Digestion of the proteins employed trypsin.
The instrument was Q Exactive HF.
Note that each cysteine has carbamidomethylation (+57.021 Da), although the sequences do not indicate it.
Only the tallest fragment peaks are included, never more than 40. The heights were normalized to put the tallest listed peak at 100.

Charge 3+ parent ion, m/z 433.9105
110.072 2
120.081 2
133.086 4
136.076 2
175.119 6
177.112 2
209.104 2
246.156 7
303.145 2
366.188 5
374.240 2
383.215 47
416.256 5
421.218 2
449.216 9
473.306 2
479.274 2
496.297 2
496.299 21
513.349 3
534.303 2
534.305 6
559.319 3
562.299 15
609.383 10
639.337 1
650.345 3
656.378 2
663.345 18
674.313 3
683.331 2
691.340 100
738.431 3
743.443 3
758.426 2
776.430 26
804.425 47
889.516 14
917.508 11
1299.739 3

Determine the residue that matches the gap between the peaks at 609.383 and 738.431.
The two peaks differ by 129.048; this matches glutamate (E), residue mass 129.043.

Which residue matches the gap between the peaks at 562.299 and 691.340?
For a gap of 129.041, the match is glutamate (E), with residue mass 129.043.

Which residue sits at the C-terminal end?
It is arginine (R).

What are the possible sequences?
{"YRELELIHAR": 0.99}

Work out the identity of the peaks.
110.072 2 imm H
120.081 2 unassigned
133.086 4 unassigned
136.076 2 imm Y
175.119 6 y1
177.112 2 unassigned
209.104 2 int. HA
246.156 7 y2
303.145 2 b2-NH3
366.188 5 y3-NH3
374.240 2 unassigned
383.215 47 y3
416.256 5 unassigned
421.218 2 a3
449.216 9 b3
473.306 2 unassigned
479.274 2 y4-NH3
496.297 2 unassigned
496.299 21 y4
513.349 3 unassigned
534.303 2 a4
534.305 6 unassigned
559.319 3 unassigned
562.299 15 b4
609.383 10 y5
639.337 1 unassigned
650.345 3 unassigned
656.378 2 unassigned
663.345 18 a5
674.313 3 b5-NH3
683.331 2 unassigned
691.340 100 b5
738.431 3 y6
743.443 3 unassigned
758.426 2 unassigned
776.430 26 a6
804.425 47 b6
889.516 14 a7
917.508 11 b7
1299.739 3 unassigned

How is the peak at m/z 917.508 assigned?
The signal at m/z 917.508 is annotated b7: the first 7 residues (YRELELI), charge 1+.